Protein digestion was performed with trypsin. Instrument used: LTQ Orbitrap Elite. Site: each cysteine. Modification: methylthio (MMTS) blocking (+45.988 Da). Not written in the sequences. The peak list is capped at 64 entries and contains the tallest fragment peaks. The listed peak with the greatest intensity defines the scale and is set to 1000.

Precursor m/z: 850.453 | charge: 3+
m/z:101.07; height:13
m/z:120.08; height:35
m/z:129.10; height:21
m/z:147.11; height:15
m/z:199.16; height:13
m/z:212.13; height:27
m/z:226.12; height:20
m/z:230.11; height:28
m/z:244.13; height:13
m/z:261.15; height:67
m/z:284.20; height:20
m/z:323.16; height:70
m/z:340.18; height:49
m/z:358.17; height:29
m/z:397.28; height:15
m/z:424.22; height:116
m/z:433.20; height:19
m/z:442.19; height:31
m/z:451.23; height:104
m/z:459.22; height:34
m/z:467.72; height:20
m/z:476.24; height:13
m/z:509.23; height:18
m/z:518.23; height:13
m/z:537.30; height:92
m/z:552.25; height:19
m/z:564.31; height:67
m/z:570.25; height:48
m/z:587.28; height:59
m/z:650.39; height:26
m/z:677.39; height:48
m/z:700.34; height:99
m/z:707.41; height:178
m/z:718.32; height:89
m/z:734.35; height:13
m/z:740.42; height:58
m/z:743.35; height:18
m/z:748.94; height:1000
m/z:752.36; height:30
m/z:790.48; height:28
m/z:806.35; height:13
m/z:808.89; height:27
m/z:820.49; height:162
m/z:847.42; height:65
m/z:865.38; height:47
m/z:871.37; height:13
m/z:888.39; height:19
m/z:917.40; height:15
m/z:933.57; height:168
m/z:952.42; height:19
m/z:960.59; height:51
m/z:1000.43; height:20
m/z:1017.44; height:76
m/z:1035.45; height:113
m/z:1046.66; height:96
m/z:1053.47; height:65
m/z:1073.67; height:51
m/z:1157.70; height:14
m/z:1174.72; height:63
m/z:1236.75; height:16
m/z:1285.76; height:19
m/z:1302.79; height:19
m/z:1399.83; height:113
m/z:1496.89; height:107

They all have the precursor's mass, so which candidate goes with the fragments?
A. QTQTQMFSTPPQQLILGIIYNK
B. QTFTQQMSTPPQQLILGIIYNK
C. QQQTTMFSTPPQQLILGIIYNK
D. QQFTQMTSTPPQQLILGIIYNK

QTQTQMFSTPPQQLILGIIYNK, choice A.

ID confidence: 0.99
Labelled peaks: 101.07 = a1 | 120.08 = F immonium | 129.10 = y1-H2O | 147.11 = y1 | 226.12 = PQ internal | 230.11 = b2 | 244.13 = y2-NH3 | 261.15 = y2 | 284.20 = ILG internal | 358.17 = b3 | 397.28 = LILG internal | 424.22 = y3 | 442.19 = b4-NH3 | 451.23 = PPQQ internal | 459.22 = b4 | 537.30 = y4 | 564.31 = PPQQL internal | 570.25 = b5-NH3 | 587.28 = b5 | 650.39 = y5 | 677.39 = PPQQLI internal | 707.41 = y6 | 718.32 = b6 | 740.42 = y13-NH3(2+) | 748.94 = y13(2+) | 820.49 = y7 | 865.38 = b7 | 933.57 = y8 | 952.42 = b8 | 1035.45 = b9-H2O | 1046.66 = y9 | 1053.47 = b9 | 1157.70 = y10-NH3 | 1174.72 = y10 | 1285.76 = y11-NH3 | 1302.79 = y11 | 1399.83 = y12 | 1496.89 = y13